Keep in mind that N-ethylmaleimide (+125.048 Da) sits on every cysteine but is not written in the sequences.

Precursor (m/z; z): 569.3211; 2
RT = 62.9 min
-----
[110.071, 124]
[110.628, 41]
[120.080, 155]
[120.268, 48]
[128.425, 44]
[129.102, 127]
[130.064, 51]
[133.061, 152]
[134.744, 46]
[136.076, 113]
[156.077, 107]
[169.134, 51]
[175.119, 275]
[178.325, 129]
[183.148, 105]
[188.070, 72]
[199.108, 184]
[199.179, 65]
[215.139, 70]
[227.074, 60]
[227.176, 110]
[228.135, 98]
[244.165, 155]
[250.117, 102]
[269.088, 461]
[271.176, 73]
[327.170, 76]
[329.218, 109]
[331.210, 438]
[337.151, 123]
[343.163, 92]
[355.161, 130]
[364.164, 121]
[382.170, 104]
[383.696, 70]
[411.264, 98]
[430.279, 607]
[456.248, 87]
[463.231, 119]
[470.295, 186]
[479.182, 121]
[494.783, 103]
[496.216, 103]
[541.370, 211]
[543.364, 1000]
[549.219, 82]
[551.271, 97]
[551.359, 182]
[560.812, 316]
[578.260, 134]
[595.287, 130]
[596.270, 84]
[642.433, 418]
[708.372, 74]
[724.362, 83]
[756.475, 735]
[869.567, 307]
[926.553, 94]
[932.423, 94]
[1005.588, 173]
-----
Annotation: y1 (175.12) | y3 (331.21) | y4 (430.28) | y5 (543.36) | y6 (642.43) | y7 (756.48) | y8 (869.57) | b3 (269.09) | b4 (382.17) | b5 (496.22) | b6 (595.29) | b7 (708.37) | b4-H2O (364.16) | b6-NH3 (578.26) | prec-NH3(2+) (560.81) | internal LN (228.14)
Peptide candidates:
  D(-h2o)NGLNVIVGVR (confidence 0.80)
  another sequence or form (confidence 0.20)
Neutral mass: 1136.628 Da

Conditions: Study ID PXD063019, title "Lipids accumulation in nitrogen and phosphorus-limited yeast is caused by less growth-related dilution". Species listed for the study: Yarrowia lipolytica and Rhodotorula toruloides. Experimental condition: strain: IFO0880; material: cells; method: label-free data-dependent acquisition, Orbitrap Fusion Lumos. The digest was prepared with trypsin. Frag. method: HCD.